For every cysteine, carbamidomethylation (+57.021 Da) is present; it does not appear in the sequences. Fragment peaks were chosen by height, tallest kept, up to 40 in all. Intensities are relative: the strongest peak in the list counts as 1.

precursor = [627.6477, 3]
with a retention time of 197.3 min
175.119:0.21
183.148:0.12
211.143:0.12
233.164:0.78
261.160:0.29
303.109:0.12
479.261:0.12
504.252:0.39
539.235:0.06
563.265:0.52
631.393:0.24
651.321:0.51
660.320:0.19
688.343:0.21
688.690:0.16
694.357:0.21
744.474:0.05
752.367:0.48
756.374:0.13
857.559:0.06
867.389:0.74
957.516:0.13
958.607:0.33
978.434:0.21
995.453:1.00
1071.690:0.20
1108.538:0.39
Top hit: FIMGNPLIQDTFNTNR, probability 50%; FIMGNPLLQDTFNTNR, probability 50%
Leucine and isoleucine cannot be told apart here.
Neutral mass: 1879.921 Da
Peak labels for the leading candidate: 175.119 y1; 183.148 internal PL-CO; 211.143 internal PL; 233.164 a2; 261.160 b2; 504.252 y4; 563.265 b5; 651.321 y5; 660.320 b6; 752.367 y6; 756.374 b7-NH3; 867.389 y7; 978.434 y8-NH3; 995.453 y8; 1108.538 y9

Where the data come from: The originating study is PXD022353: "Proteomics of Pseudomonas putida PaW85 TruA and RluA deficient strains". Origin (species): Pseudomonas putida KT2440. Sample conditions: strain: PaW85 (KT2440 isogenic); material: whole cells; genotype: rluA deletion; medium: M9 glucose + casamino acids; time: mid-log phase. Protease used: trypsin. Spectra from LTQ Orbitrap XL.